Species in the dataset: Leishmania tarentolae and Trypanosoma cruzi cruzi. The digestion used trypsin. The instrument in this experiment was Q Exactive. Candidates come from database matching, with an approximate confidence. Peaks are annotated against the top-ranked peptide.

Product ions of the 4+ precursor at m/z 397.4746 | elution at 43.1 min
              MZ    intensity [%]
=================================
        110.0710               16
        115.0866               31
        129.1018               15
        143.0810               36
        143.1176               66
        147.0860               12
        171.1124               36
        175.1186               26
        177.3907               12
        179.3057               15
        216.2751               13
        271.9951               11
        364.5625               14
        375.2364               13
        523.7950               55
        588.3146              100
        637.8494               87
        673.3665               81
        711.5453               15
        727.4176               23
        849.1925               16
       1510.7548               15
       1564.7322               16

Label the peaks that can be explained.
175.1186 y1 +R, 727.4176 y6, 523.7950 y8++ +YR, 588.3146 y9++ +E, 637.8494 y10++ +V, 673.3665 y11++ +A, 143.0810 b2 +AA, 115.0866 a2, 143.1176 int. AV-CO, 171.1124 int. AV

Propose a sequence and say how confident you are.
AAVAVEYRPAQQKR
Conf.: very high